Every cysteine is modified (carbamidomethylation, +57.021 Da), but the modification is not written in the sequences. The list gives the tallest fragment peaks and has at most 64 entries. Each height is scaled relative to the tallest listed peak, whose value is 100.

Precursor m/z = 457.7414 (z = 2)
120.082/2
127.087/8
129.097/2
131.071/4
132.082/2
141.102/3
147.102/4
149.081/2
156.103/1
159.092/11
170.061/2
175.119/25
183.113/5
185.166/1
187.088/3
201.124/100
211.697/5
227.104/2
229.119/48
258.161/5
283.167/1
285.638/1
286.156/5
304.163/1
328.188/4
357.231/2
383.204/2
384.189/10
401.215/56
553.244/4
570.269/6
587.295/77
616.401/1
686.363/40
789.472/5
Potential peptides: {"DLVWPER": "99%"}
Elemental formula: C42H63N11O12 | Theoretical neutral mass: 913.4658 Da | Explained intensity: 87% | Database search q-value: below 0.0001 | Source protein: Uncharacterized protein (BruAb2_0977, Q576S7) | Protein's organism: Brucella abortus
Fragment matches: 175.119: y1, 304.163: y2, 401.215: y3, 587.295: y4, 686.363: y5, 229.119: b2, 328.188: b3, 383.204: y3-H2O, 384.189: y3-NH3, 570.269: y4-NH3, 285.638: y4-NH3^2, 201.124: a2, 227.104: int PE, 258.161: int VW-CO, 286.156: int VW, 159.092: imm(W)

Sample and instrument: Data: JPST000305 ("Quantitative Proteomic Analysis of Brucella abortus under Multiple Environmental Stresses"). Sample species: Brucella abortus. Conditions of this sample: strain: 104-M; material: cells. Cleavage enzyme: trypsin. The mass spectrometer used for acquisition was Q Exactive.